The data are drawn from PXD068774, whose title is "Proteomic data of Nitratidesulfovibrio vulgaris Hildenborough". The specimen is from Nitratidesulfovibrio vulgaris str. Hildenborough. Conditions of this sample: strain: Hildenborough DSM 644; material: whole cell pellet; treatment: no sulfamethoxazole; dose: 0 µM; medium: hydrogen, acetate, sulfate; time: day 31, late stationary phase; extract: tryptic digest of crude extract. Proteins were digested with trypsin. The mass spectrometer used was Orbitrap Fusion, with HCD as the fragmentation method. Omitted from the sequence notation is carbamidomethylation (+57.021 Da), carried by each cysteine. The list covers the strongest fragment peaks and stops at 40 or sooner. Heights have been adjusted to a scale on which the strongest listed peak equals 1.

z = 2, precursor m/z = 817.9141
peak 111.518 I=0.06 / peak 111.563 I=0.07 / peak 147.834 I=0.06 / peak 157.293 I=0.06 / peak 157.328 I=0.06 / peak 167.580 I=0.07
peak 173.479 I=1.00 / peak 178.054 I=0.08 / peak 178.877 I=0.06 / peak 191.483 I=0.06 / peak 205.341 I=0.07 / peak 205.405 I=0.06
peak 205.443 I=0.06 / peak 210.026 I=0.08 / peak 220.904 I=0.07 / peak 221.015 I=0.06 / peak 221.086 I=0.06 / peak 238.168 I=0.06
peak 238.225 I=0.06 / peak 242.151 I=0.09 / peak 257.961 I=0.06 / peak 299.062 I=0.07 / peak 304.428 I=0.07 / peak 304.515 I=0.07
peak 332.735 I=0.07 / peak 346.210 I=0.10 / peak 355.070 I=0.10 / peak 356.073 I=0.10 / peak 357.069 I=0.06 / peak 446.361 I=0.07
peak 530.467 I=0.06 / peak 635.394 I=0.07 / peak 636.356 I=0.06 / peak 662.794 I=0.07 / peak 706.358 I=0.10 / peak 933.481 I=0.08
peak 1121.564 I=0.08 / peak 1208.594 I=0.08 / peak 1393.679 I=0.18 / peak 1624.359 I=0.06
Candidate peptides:
* IQGQSTSNICSIAQK, probability 90%
Formula: C66H115N21O25S
Theoretical neutral mass: 1633.8094 Da
Matched intensity: 18%
Backbone bonds with an ion: 6 of 14
Species: Nitratidesulfovibrio vulgaris
Measured neutral mass: 1633.814 Da
Residues the ladder does not order: I1-Q2, G3-Q4, T6-S7, N8-I9, C10-I12, A13-K15
Identified fragments:
peak 111.518 I=0.06 n/a / peak 111.563 I=0.07 n/a / peak 147.834 I=0.06 n/a / peak 157.293 I=0.06 n/a / peak 157.328 I=0.06 n/a / peak 167.580 I=0.07 n/a
peak 173.479 I=1.00 n/a / peak 178.054 I=0.08 n/a / peak 178.877 I=0.06 n/a / peak 191.483 I=0.06 n/a / peak 205.341 I=0.07 n/a / peak 205.405 I=0.06 n/a
peak 205.443 I=0.06 n/a / peak 210.026 I=0.08 n/a / peak 220.904 I=0.07 n/a / peak 221.015 I=0.06 n/a / peak 221.086 I=0.06 n/a / peak 238.168 I=0.06 n/a
peak 238.225 I=0.06 n/a / peak 242.151 I=0.09 b2 / peak 257.961 I=0.06 n/a / peak 299.062 I=0.07 n/a / peak 304.428 I=0.07 n/a / peak 304.515 I=0.07 n/a
peak 332.735 I=0.07 n/a / peak 346.210 I=0.10 y3 / peak 355.070 I=0.10 n/a / peak 356.073 I=0.10 n/a / peak 357.069 I=0.06 n/a / peak 446.361 I=0.07 n/a
peak 530.467 I=0.06 n/a / peak 635.394 I=0.07 n/a / peak 636.356 I=0.06 n/a / peak 662.794 I=0.07 n/a / peak 706.358 I=0.10 y6 / peak 933.481 I=0.08 y8
peak 1121.564 I=0.08 y10 / peak 1208.594 I=0.08 y11 / peak 1393.679 I=0.18 y13 / peak 1624.359 I=0.06 n/a